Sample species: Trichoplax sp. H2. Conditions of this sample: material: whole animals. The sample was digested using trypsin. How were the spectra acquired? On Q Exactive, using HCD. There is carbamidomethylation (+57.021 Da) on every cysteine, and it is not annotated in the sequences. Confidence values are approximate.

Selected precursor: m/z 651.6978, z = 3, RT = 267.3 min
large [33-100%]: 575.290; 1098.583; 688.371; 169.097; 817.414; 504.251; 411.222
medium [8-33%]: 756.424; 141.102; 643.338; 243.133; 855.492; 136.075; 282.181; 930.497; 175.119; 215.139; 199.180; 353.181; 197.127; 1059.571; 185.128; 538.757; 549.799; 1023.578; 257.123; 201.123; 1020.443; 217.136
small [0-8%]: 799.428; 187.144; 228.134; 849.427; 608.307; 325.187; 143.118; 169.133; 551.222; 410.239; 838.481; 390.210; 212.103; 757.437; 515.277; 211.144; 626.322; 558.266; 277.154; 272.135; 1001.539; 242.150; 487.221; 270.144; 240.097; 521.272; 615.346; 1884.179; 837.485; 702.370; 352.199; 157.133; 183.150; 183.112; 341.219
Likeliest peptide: ISSVQQIVPALEIANTNR, probability 99%
PTMs: none
Molecular formula: C84H145N25O28
Theoretical neutral mass: 1952.0691 Da
Mass error: +1.3 ppm
Intensity explained: 79%
Cleavages seen: 13 of 17
Precursor neutral mass: 1952.072 Da
Stretches of unproven order: I1-S2, S3-Q5, T16-N17
Fragment annotation: 175.119 = y1, 390.210 = y3, 504.251 = y4, 575.290 = y5, 688.371 = y6, 817.414 = y7, 930.497 = y8, 1001.539 = y9, 1098.583 = y10, 549.799 = y10^2, 201.123 = b2, 515.277 = b5, 643.338 = b6, 756.424 = b7, 855.492 = b8, 1023.578 = b10, 272.135 = y2-NH3, 487.221 = y4-NH3, 558.266 = y5-NH3, 183.112 = b2-H2O, 270.144 = b3-H2O, 626.322 = b6-NH3, 837.485 = b8-H2O, 615.346 = a6, 141.102 = int PA-CO, 157.133 = int AL-CO, 169.097 = int PA, 169.133 = int VP-CO, 185.128 = int AL, 197.127 = int VP, 215.139 = int LE-CO, 228.134 = int VQ, 242.150 = int QI, 243.133 = int LE, 257.123 = int QQ, 282.181 = int PAL, 341.219 = int QIV, 411.222 = int PALE